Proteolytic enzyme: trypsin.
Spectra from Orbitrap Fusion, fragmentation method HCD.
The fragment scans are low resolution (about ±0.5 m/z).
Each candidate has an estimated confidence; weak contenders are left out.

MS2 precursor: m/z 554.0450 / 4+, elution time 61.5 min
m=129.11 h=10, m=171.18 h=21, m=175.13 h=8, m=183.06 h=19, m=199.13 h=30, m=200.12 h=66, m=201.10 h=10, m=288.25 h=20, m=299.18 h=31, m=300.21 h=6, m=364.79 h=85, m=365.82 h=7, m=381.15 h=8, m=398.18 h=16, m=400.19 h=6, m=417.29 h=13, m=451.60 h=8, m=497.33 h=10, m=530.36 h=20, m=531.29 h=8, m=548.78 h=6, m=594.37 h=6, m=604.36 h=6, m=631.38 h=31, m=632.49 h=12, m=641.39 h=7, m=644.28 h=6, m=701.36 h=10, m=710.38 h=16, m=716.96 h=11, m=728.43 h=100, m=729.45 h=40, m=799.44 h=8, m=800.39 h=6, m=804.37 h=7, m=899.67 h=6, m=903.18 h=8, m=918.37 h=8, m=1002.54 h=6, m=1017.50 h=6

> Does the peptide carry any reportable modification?
No, nothing to report.

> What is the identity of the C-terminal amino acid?
R, that is, arginine.

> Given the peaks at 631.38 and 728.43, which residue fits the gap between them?
The gap amounts to 97.05; the matching residue is proline (P) at residue mass 97.05.

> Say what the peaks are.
{"175.13": "y1", "288.25": "y2", "417.29": "y3", "530.36": "y4", "631.38": "y5", "728.43": "y6", "364.79": "y6++", "799.44": "y7", "200.12": "b2", "299.18": "b3", "398.18": "b4", "497.33": "b5", "710.38": "y6-H2O", "183.06": "b2-NH3", "381.15": "b4-NH3", "531.29": "y4 iso1", "632.49": "y5 iso1", "729.45": "y6 iso1"}

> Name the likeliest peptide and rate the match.
AQVVVTVKDMNDNAPTIEIR
Probability correct: 0.99
Other possibilities: none in contention

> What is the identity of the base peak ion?
m/z 728.43, ion y6, the last 6 residues (PTIEIR), charge 1+.

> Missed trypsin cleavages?
Uncut after K8; total 1.

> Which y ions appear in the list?
y1, y2, y3, y4, y5, y6 and y7.

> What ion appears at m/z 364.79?
m/z: 364.79 | Ion: y6++ | Description: the last 6 residues (PTIEIR), charge 2+